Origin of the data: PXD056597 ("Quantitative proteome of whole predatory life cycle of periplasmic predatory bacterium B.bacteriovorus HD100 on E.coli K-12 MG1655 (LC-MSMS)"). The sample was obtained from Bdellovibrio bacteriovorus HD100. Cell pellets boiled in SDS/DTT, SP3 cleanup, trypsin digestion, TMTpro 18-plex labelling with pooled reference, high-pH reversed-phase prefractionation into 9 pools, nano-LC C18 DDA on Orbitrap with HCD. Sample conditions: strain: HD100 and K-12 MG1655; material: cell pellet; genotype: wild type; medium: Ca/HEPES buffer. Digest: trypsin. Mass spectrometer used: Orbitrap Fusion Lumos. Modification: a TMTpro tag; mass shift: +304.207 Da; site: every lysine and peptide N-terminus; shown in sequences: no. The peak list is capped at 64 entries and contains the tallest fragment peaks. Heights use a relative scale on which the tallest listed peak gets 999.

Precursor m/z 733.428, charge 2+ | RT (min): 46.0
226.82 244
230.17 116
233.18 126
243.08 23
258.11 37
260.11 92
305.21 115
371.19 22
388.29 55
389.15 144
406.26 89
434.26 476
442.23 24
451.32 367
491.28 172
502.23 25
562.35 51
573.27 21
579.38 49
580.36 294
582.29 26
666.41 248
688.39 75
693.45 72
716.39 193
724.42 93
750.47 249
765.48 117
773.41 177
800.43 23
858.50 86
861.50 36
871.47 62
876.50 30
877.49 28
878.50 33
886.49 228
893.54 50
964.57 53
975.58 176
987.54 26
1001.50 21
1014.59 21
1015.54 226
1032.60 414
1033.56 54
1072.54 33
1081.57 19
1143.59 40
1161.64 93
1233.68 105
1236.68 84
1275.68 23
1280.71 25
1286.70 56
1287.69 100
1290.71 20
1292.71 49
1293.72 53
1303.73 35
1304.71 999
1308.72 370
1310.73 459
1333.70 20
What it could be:
- EGPQGIEK	99%
Chemical formula: C52[13C]14H110N12[15N]4O20; Intensity explained: 46%; Backbone bonds with an ion: 6 of 7; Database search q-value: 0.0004; Neutral mass: 1464.841 Da
Labelled peaks: 305.21: whole tag; 406.26: a1; 434.26: b1; 451.32: y1; 491.28: b2; 562.35: y2-18; 580.36: y2; 688.39: a4; 693.45: y3; 716.39: b4; 724.42: parent-18^2+; 750.47: y4; 773.41: b5; 858.50: a6; 861.50: y5-17; 886.49: b6; 975.58: y6; 987.54: a7; 1014.59: y7-18; 1015.54: b7; 1032.60: y7